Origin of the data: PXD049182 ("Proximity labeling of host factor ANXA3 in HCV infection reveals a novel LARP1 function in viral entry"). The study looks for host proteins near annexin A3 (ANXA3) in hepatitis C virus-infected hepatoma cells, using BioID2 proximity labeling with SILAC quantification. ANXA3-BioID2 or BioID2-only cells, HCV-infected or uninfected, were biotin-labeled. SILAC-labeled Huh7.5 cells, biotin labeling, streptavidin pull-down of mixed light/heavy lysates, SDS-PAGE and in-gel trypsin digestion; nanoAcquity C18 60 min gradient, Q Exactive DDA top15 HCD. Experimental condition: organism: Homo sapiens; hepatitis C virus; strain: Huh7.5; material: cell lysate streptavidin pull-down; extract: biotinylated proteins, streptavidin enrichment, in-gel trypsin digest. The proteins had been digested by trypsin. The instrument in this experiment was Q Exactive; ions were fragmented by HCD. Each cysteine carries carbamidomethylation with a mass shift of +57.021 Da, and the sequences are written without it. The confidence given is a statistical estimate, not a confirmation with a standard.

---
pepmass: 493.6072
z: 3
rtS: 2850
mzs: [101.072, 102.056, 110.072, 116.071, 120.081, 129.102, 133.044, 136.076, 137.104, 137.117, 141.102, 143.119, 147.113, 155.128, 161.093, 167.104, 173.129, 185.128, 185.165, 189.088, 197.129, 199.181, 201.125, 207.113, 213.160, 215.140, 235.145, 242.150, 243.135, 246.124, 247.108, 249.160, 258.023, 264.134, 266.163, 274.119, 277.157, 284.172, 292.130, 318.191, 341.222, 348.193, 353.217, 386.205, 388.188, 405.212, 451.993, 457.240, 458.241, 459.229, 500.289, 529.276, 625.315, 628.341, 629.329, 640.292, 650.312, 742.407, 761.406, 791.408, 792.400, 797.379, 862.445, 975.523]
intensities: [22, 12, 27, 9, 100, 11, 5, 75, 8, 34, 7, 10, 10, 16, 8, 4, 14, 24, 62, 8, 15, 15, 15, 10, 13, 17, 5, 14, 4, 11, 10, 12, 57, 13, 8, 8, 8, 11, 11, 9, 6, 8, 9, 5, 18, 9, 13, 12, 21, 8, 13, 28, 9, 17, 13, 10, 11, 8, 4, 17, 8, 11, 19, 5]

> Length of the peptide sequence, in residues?
A total of 13 residues.

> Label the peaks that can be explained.
136.08 (imm. Y), 185.17 (a(2)), 529.28 (y(5)), 110.07 (imm. H), 101.07 (imm. Q), 458.24 (y(4)), 862.45 (y(8)), 791.41 (y(7)), 628.34 (y(6)), 213.16 (b(2)), 129.10 (y(1)-H2O), 284.17 (y(2)), 147.11 (y(1)), 625.32 (y(11)-NH3 2+), 405.21 (internal-IQY), 348.19 (internal-YLA), 266.16 (y(2)-H2O), 341.22 (b(3)), 975.52 (y(9))

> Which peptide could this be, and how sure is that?
VIQYLAYVASSHK
Assignment confidence: 0.99

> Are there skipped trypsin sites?
Zero missed sites.

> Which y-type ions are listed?
y1, y2, y4, y5, y6, y7, y8 and y9.